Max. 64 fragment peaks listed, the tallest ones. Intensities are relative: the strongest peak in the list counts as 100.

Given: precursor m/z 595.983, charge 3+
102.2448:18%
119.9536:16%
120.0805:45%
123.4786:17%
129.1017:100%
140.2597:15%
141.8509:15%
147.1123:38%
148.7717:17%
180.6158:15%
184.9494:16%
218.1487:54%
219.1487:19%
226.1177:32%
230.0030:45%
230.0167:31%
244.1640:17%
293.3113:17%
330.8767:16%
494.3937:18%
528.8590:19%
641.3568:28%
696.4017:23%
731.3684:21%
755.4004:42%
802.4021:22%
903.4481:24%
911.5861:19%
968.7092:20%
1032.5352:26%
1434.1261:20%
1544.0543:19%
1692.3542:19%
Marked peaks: 129.10 (y1-H2O); 147.11 (y1); 218.15 (y2); 641.36 (b5); 731.37 (y7); 755.40 (b6); 802.40 (y8); 903.45 (y9)
Shortlist:
* RIEELNKTANGNVEAK 90%
PTMs: none | Molecular formula: C74H128N24O27 | Observed mass: 1784.927 Da | Stretches of unproven order: R1-L5, N10-E14

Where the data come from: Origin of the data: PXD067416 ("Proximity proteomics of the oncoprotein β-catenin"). Taxon: Homo sapiens. Experimental condition: strain: HEK293T; material: cells, streptavidin pull-down of biotinylated proteins; treatment: biotin; dose: 500 µM biotin; time: 0.5 h biotin labelling; medium: DMEM with 10% fetal bovine serum. The proteins had been digested by trypsin. Precursors were fragmented using HCD; instrument: LTQ Orbitrap Velos.